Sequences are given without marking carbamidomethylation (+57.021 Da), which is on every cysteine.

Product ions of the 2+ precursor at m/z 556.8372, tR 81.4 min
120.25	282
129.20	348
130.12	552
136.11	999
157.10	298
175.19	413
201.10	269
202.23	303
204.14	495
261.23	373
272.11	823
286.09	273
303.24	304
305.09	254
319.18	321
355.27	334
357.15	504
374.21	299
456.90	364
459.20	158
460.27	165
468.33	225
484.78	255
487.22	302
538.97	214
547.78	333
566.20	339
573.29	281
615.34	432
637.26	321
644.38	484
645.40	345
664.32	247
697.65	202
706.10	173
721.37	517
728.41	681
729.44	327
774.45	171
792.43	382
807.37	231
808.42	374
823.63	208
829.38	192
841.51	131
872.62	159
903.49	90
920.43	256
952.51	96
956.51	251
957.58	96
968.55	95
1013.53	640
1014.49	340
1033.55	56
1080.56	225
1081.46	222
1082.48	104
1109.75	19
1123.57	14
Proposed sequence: VGDIIQIINK
How sure: confident
Calculated mass: 1111.6601 Da | Precursor mass error: -0.2 ppm | Intensity explained: 37% | Bonds covered: 8 of 9 | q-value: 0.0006 | From protein: Peripheral plasma membrane protein CASK (caska, A0A8M6Z0S9) | Residues: 672-681 | Taxon: Danio rerio | Neutral mass: 1111.660 Da | Order taken from the database: N9-K10
Fragment annotation: a2 or y1-H2O 129.20, b2 157.10, y2 261.23, b3 272.11, a4 or y3-NH3 357.15, y3 374.21, y4 487.22, precursor-H2O(2+) 547.78, y5 615.34, b7-H2O 721.37, y6 728.41, y6 iso1 729.44, y7 841.51, y8 956.51, y8 iso1 957.58, y9 1013.53, y9 iso1 1014.49

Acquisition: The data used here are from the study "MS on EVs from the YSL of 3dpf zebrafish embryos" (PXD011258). Sample origin: Danio rerio. Embryos dissociated with collagenase I; exosomes isolated from supernatant by ultracentrifugation; GFP-trap enrichment; nanoLC C18 100 min gradient on Orbitrap Fusion, HCD with ion trap MS2. Sample details: material: extracellular vesicles. Digestion enzyme: trypsin. Instrument: LTQ Orbitrap, HCD. Fragment m/z values are accurate only to about 0.5.